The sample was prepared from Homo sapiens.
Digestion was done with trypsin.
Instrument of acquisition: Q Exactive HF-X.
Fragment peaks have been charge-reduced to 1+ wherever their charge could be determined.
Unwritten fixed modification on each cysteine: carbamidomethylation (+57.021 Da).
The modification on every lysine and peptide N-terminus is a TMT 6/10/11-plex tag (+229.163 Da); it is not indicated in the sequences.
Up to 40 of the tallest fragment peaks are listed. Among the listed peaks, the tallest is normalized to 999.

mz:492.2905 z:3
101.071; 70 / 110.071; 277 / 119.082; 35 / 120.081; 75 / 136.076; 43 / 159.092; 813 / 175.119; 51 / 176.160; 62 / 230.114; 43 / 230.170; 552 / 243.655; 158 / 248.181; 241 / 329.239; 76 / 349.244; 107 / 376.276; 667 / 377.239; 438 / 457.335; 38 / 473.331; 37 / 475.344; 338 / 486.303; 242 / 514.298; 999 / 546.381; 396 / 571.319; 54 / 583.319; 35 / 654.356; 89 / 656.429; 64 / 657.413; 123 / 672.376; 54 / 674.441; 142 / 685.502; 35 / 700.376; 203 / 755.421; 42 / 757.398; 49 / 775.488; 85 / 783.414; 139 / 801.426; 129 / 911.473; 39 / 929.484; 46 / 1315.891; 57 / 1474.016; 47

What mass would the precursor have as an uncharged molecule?
1473.850 Da, found by subtracting 1.00728 from the m/z and multiplying the difference by 3.

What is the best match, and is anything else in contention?
FHWTQAVK
Certainty: secure

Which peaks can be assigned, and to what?
376.276 = y1; 475.344 = y2; 546.381 = y3; 674.441 = y4; 775.488 = y5; 377.239 = b1; 514.298 = b2; 700.376 = b3; 801.426 = b4; 929.484 = b5; 457.335 = y2-H2O; 656.429 = y4-H2O; 657.413 = y4-NH3; 783.414 = b4-H2O; 911.473 = b5-H2O; 349.244 = a1; 486.303 = a2; 672.376 = a3; 230.114 = int TQ; 101.071 = immonium Q; 110.071 = immonium H; 120.081 = immonium F; 159.092 = immonium W; 230.170 = whole tag

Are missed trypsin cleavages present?
No missed sites.

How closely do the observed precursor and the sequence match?
The error is -0.1 ppm, given a calculated m/z of 492.2905.